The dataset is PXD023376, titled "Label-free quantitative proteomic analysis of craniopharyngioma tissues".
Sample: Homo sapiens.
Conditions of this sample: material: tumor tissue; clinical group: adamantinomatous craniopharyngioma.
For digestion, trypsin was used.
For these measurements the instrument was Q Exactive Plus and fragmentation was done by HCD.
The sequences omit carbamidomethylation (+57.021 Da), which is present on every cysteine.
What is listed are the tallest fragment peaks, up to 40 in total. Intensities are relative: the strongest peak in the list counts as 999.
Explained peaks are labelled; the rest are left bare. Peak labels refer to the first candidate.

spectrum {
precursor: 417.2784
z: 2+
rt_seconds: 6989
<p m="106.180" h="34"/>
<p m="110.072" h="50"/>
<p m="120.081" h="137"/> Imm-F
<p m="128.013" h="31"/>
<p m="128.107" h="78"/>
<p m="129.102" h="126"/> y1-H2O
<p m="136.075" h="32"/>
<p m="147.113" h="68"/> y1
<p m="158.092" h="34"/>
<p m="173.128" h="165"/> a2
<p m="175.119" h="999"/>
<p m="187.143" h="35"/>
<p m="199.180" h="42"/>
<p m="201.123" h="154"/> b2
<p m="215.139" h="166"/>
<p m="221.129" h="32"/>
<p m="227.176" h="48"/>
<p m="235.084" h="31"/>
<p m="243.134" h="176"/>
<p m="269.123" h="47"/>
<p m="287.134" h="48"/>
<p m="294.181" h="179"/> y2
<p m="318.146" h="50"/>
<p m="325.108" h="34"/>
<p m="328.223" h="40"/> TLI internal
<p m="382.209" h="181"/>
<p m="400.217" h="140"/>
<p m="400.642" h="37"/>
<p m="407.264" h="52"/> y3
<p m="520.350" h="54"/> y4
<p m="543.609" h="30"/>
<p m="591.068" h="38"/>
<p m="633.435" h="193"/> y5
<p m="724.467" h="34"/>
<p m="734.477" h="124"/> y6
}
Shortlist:
1) VTLIIFK | 0.85
2) VTLLLFK | 0.15
Mass alone cannot separate the I and L versions.
Molecular formula: C42H72N8O9 | Intensity explained: 35% | Cleavages seen: 6 of 6 | Neutral mass: 832.542 Da | Stretches of unproven order: none